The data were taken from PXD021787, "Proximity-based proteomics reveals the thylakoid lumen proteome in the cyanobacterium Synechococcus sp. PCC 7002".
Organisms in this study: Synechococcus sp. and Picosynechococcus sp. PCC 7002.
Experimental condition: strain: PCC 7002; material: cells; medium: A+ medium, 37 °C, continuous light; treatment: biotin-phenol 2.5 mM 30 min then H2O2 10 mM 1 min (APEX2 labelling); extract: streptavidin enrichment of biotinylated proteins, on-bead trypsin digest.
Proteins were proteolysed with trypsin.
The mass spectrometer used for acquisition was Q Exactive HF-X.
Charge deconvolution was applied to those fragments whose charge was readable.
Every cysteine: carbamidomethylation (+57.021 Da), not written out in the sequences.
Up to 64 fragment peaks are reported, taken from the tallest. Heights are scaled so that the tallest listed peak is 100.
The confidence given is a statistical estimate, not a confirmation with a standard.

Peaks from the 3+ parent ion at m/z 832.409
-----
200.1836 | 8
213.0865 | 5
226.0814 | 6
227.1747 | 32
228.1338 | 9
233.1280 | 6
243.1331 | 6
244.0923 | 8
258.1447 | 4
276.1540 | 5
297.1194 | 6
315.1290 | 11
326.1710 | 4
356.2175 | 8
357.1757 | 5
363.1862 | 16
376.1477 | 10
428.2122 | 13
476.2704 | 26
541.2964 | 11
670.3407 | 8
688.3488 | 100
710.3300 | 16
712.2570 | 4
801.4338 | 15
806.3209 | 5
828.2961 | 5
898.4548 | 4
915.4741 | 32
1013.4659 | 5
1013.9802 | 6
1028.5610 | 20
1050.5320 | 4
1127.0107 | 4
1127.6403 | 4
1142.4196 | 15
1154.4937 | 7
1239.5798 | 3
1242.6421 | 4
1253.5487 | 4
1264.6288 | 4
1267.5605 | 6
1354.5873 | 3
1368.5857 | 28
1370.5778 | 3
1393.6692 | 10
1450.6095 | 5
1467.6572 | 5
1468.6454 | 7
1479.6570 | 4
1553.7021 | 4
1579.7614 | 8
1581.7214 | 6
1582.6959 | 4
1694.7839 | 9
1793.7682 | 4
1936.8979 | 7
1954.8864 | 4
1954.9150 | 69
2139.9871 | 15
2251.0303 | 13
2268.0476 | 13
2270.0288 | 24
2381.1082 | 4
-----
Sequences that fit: no confident match
Neutral mass: 2494.205 Da